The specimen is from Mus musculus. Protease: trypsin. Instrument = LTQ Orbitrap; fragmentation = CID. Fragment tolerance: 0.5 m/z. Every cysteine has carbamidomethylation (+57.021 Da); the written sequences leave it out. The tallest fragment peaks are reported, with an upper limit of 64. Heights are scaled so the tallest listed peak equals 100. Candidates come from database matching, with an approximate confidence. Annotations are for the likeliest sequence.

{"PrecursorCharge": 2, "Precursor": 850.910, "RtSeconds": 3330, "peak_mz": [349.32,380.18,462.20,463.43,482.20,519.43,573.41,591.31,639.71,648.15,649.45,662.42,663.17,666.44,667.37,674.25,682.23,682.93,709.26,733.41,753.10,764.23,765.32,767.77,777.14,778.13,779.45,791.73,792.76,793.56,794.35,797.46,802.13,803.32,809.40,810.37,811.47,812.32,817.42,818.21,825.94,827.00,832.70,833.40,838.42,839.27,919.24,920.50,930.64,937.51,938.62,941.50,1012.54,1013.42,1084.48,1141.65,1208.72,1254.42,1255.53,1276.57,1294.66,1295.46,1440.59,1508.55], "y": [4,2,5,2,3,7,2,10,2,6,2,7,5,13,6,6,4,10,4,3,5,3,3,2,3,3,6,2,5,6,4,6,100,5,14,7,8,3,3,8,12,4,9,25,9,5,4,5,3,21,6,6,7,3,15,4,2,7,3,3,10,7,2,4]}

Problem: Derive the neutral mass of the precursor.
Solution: Neutral mass = 2 × (m/z − 1.00728) = 1699.805 Da.

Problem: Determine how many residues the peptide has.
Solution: It has 14 residues.

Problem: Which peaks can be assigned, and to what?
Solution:
349.32 y3+ +SSR
462.20 y4+ +I
591.31 y5+ +E
662.42 y6+ +A
809.40 y7+ +F
937.51 y8+ +Q
1084.48 y9+ +F
1294.66 y11+ +PL
764.23 b6+
920.50 y8-NH3+
1276.57 y11-H2O+
519.43 b5-H3PO4+
666.44 b6-H3PO4+
941.50 b8-H3PO4+
1012.54 b9-H3PO4+
1141.65 b10-H3PO4+
802.13 parent-H3PO4++
667.37 b6-H3PO4+ M+1
810.37 y7+ M+1
938.62 y8+ M+1
1013.42 b9-H3PO4+ M+1
1295.46 y11+ M+1

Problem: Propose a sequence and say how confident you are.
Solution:
1. (-17.03)-QKS(+79.97)PLFQFAEISSR, 0.99

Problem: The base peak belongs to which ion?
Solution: m/z 802.13 is labelled parent-H3PO4++, which refers to the whole peptide after loss of phosphoric acid.

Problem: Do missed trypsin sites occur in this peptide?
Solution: Cleavage did not occur after K2; the total is 1.

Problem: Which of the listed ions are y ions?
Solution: y3, y4, y5, y6, y7, y8, y9 and y11.

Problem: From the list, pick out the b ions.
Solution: b6.